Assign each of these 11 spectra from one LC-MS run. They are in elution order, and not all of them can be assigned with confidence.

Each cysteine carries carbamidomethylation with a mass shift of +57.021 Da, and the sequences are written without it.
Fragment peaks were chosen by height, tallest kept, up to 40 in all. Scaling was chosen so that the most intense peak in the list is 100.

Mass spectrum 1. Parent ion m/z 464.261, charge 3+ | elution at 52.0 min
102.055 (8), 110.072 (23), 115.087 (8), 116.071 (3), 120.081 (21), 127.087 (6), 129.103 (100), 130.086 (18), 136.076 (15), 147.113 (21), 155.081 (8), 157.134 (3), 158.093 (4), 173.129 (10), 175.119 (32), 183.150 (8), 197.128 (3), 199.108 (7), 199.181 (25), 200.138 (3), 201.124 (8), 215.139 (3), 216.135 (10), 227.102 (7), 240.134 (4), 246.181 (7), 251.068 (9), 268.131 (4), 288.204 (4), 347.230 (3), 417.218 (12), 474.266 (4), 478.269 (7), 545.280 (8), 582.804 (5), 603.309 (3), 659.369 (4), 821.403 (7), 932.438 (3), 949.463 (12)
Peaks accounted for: 147.11 y(1) +K | 246.18 y(2) +V | 347.23 y(3) +T | 478.27 y(4) +M | 821.40 y(7) +DDL | 949.46 y(8) +Q | 582.80 y(10) 2+ +SK | 129.10 y(1)-H2O | 130.09 y(1)-NH3 | 932.44 y(8)-NH3 | 199.18 a(2)
Candidate sequences: {"IISKQDDLMTVK": "99%"}
Mods: none | Calculated monoisotopic mass: 1389.7538 Da | Order not fixed by the main ion series: S3-K4, D6-L8

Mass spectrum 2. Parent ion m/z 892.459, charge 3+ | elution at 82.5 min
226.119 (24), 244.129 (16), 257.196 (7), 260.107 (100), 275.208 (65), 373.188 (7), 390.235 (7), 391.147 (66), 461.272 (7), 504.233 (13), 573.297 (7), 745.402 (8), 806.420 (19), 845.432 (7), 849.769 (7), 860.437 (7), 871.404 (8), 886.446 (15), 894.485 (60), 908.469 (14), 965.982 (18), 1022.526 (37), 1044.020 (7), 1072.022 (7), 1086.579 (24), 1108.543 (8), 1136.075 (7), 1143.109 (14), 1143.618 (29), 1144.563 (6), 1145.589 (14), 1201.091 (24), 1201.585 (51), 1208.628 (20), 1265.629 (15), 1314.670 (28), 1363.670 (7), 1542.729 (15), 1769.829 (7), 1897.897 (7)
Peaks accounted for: 275.21 y(2) +KK | 390.24 y(3) +D | 461.27 y(4) +A | 1145.59 y(10) | 573.30 y(10) 2+ | 908.47 y(16) 2+ | 965.98 y(17) 2+ +D | 1022.53 y(18) 2+ +L | 1086.58 y(19) 2+ +K | 1143.11 y(20) 2+ +L | 1208.63 y(21) 2+ +M | 260.11 b(2) +MQ | 391.15 b(3) +M | 504.23 b(4) +L | 745.40 b(6) +KL | 860.44 b(7) +D | 1201.09 b(21) 2+ | 257.20 y(2)-H2O | 886.45 p-H2O 3+ | 244.13 internal DK | 373.19 internal QML | 1143.62 y(20) 2+ isotope | 1201.59 b(21) 2+ isotope
Candidate sequences: {"MQMLKLDKENAIDRAEQAEADKK": "45%", "MQMLKLDKENALDRAEQAEADKK": "45%"}
Leucine and isoleucine cannot be told apart here.

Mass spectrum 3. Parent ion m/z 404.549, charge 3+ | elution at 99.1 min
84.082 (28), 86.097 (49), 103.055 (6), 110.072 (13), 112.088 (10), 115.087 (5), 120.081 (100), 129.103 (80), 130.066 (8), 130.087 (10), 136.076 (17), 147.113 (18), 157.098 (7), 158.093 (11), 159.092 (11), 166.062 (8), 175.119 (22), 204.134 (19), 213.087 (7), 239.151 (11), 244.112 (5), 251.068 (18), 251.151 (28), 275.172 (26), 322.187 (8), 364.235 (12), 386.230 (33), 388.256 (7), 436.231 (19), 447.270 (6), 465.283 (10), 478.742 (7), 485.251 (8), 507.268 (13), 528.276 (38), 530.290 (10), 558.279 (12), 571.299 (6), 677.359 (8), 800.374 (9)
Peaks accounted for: 175.12 y(1) +R | 322.19 y(2) +F | 485.25 y(3) +Y | 800.37 y(5) +WE | 478.74 y(6) 2+ +R | 528.28 y(7) 2+ +V | 157.10 b(2) +GV | 158.09 y(1)-NH3 | 129.10 a(2) | 571.30 internal VRWE | 112.09 immonium R-NH3 | 120.08 immonium F | 136.08 immonium Y | 159.09 immonium W
Candidate sequences: {"GVVRWEYFR": "99%"}
Mods: none | Calculated monoisotopic mass: 1210.6247 Da | Order not fixed by the main ion series: G1-V2, W5-E6
Another precursor seems to contribute: IHLTPDFIAGK, 3+, precursor 404.56. Ions: 147.11 y(1) | 204.13 y(2) | 251.15 b(2) | 275.17 y(3) | 364.24 b(3) | 388.26 y(4) | 465.28 b(4) | 677.36 b(6)

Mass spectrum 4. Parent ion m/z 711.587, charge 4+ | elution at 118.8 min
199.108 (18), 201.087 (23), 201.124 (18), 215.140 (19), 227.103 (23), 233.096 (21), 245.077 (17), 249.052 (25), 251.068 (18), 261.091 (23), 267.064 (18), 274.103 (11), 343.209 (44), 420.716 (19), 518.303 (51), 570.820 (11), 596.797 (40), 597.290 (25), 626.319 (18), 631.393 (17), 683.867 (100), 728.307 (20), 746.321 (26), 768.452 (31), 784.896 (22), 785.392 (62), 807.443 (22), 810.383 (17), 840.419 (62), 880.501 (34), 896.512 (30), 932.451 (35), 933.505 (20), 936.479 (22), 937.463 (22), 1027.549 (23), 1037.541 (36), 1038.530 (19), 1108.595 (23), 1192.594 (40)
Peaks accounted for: 518.30 y(5) | 631.39 y(6) +L | 768.45 y(7) +H | 896.51 y(8) +Q | 1027.55 y(9) +M | 570.82 y(10) 2+ +L | 683.87 y(12) 2+ +PE | 784.90 y(14) 2+ +SD | 261.09 b(2) +ME | 746.32 b(7) | 840.42 y(15)-NH3 2+ | 728.31 b(7)-H2O | 233.10 a(2) | 785.39 y(14) 2+ isotope
Candidate sequences: {"MEVGPTMVGDEQSDPELMQHLGASKR picked at isotope +1": "90%"}
Mods: none | Calculated monoisotopic mass: 2841.3095 Da | Order not fixed by the main ion series: M1-E2, V3-M7, V8-Q12, S13-D14, P15-E16, G22-R26

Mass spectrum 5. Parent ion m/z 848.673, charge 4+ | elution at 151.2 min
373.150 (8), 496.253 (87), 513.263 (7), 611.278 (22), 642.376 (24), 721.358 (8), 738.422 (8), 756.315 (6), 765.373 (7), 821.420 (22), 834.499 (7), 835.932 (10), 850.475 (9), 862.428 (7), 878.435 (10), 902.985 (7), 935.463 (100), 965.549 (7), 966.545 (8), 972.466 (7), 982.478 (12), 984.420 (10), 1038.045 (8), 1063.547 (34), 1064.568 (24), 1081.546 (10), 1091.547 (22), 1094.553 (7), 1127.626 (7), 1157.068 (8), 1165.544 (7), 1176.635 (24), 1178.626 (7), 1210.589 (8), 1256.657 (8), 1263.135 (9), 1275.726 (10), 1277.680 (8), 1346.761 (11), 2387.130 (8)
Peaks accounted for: 496.25 y(4) | 611.28 y(5) +D | 821.42 y(7) +PL | 878.44 y(8) +G | 935.46 y(9) +G | 1063.55 y(10) +K | 1176.64 y(11) +L | 1275.73 y(12) +V | 1346.76 y(13) +A | 902.99 y(17) 2+ | 1091.55 y(20) 2+ +FDD | 513.26 b(5) | 721.36 b(7) +HA | 982.48 b(9) +FN | 1081.55 b(10) +V | 1210.59 b(11) +E | 850.48 y(16)-H2O 2+
Candidate sequences: {"ILNN[Deamidated]GHAFNVEFDDSQDKAVLKGGPLDGTYR": "80%", "ILN[Deamidated]NGHAFNVEFDDSQDKAVLKGGPLDGTYR": "15%"}
The site of the modification is ambiguous.

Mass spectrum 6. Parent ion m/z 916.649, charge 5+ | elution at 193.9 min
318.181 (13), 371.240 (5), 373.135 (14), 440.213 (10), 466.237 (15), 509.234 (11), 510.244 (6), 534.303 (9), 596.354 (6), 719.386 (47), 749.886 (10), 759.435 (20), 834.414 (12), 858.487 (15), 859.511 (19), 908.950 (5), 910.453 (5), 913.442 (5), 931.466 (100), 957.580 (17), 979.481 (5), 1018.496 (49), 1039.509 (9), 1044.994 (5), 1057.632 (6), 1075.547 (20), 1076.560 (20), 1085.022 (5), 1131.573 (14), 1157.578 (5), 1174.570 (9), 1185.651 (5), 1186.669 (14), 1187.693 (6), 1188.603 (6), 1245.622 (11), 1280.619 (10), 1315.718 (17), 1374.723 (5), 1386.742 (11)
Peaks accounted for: 371.24 y(3) +VPR | 534.30 y(4) +Y | 719.39 y(6) +GQ | 834.41 y(7) +D | 466.24 y(8) 2+ +P | 1018.50 y(9) +S | 1131.57 y(10) +L | 1245.62 y(11) +N | 910.45 y(16) 2+ | 318.18 b(3) +VFA | 931.47 b(8) | 913.44 b(8)-H2O | 373.14 internal NEE
Candidate sequences: {"VFAQNEEIQEMAQNKFIMLNLMHETTDKNLSPDGQYVPR": "90%"}
Mods: none | Calculated monoisotopic mass: 4578.1982 Da | Order not fixed by the main ion series: V1-A3, Q4-I8, Q9-H23, E24-K28, G34-Q35, V37-R39

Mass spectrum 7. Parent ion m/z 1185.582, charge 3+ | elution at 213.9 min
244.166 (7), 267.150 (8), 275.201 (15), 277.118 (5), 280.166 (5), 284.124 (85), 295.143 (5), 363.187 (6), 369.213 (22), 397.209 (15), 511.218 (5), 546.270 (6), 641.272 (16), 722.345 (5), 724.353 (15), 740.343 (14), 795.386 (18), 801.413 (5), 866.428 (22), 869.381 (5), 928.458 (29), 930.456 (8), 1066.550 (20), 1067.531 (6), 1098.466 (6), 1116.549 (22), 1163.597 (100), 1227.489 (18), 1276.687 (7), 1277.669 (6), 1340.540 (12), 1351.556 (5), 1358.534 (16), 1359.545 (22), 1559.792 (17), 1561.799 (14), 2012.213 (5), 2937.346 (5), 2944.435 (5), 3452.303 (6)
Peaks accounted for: 363.19 y(3) +ESK | 724.35 y(6) +DFV | 795.39 y(7) +A | 866.43 y(8) +A | 1066.55 y(10) +SL | 1163.60 y(11) +P | 1276.69 y(12) +L | 1559.79 y(15) +PAD | 284.12 internal PAD | 369.21 internal PSLA | 397.21 internal PADL
Candidate sequences: {"PLLEKSHCIAEVENDEMPADLPSLAADFVESK": "90%"}
Mods: only the fixed ones | Calculated monoisotopic mass: 3553.6957 Da | Order not fixed by the main ion series: P1-M17, P18-D20, S23-L24, D27-V29, E30-K32

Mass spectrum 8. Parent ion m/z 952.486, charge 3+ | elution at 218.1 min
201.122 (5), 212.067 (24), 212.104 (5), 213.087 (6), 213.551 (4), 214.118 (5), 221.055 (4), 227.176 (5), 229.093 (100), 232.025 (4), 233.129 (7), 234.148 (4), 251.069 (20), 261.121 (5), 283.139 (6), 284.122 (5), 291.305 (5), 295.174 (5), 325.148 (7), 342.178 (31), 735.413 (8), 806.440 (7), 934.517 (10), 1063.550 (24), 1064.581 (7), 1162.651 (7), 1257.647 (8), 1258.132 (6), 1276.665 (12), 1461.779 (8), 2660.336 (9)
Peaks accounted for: 735.41 y(6) | 806.44 y(7) +A | 934.52 y(8) +Q | 1063.55 y(9) +E | 1276.67 y(11) +NV | 229.09 b(2) +NN | 342.18 b(3) +I | 212.07 b(2)-NH3 | 325.15 b(3)-NH3 | 214.12 internal NV
Candidate sequences: {"NNIPYFETSAKEAINVEQAFQTIAR picked at isotope +1": "90%"}
Mods: none | Calculated monoisotopic mass: 2853.4297 Da | Order not fixed by the main ion series: P4-I14, N15-V16, F20-R25

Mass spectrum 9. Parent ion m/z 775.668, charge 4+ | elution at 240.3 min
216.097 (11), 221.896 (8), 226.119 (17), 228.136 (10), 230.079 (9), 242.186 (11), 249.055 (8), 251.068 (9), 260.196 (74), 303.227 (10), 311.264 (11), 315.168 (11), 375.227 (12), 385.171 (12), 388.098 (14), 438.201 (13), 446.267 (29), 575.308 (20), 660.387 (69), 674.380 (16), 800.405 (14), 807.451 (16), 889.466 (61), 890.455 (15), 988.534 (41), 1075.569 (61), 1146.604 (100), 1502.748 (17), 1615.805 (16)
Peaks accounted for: 260.20 y(2) +LK | 375.23 y(3) +D | 446.27 y(4) +A | 575.31 y(5) +E | 674.38 y(6) +V | 889.47 y(8) +SQ | 988.53 y(9) +V | 1075.57 y(10) +S | 1146.60 y(11) +A | 242.19 y(2)-H2O | 800.41 y(15)-NH3 2+ | 216.10 internal SQ | 226.12 internal PQ | 228.14 internal NL | 230.08 internal DN | 315.17 internal VSQ | 438.20 internal PPQD
Candidate sequences: {"LPPQDFLDRLSSLDNLKASVSQVEADLK picked at isotope +1": "90%"}
Mods: none | Calculated monoisotopic mass: 3097.6295 Da | Order not fixed by the main ion series: L1-K17, S21-Q22, L27-K28

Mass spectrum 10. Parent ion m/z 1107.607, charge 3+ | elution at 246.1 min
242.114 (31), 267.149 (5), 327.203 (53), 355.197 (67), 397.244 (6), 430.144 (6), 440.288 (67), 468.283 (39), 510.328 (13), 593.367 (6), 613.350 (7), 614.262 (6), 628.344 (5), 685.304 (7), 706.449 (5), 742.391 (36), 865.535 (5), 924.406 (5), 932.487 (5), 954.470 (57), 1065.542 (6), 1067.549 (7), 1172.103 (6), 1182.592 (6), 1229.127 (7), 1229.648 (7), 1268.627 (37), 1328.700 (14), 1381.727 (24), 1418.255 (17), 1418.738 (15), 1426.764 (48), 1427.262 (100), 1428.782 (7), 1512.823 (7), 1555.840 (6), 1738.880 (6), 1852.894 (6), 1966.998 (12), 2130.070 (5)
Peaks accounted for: 613.35 y(4) | 742.39 y(5) +E | 954.47 y(7) +PD | 1067.55 y(8) +I | 1268.63 y(10) +SN | 1381.73 y(11) +I | 1852.89 y(15) | 1172.10 y(19) 2+ | 1328.70 y(22) 2+ +SLL | 1426.76 y(24) 2+ +PV | 355.20 b(4) | 468.28 b(5) +L | 1418.26 y(24)-NH3 2+ | 1427.26 b(26)-NH3 2+ | 327.20 a(4) | 440.29 a(5) | 242.11 internal PSG | 397.24 internal LPVS | 510.33 internal PVSLL
Candidate sequences: {"LPSGLPVSLLTLYLDNNKISNIPDEYFKR picked at isotope +1": "80%", "anything else": "20%"}

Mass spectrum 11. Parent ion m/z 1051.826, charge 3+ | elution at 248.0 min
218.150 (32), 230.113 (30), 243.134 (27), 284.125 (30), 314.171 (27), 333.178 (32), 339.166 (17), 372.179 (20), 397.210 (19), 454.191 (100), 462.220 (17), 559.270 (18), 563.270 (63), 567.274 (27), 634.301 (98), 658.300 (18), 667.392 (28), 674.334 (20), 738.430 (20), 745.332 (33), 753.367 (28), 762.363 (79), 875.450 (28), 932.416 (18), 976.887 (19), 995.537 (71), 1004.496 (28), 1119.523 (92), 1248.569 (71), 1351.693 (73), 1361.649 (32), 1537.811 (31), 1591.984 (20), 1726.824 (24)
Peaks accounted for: 218.15 y(2) +AK | 333.18 y(3) +D | 462.22 y(4) +E | 563.27 y(5) +T | 634.30 y(6) +A | 762.36 y(7) +Q | 875.45 y(8) +L | 1004.50 y(9) +E | 1119.52 y(10) +D | 1248.57 y(11) +E | 1361.65 y(12) +L | 314.17 b(3) +ALE | 932.42 b(8) | 745.33 y(7)-NH3 | 397.21 b(4)-H2O | 230.11 internal TQ | 243.13 internal LE | 372.18 internal LEE
Candidate sequences: {"ALETQMEEMKTQLEELEDELQATEDAK picked at isotope +1": "90%"}
Mods: none | Calculated monoisotopic mass: 3151.4425 Da | Order not fixed by the main ion series: A1-E3, T4-E8, M9-E15, A26-K27

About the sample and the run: Sample source (organism): Homo sapiens. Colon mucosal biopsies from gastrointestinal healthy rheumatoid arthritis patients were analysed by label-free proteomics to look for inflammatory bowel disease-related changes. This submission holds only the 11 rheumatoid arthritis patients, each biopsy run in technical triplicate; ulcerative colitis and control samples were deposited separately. Recorded for this sample: material: colon mucosa biopsy; clinical group: rheumatoid arthritis, gastrointestinal healthy; method: label-free LC-MS/MS, Q Exactive Plus, positive DDA. The peptides result from digestion with trypsin. Peptide fragmentation: HCD.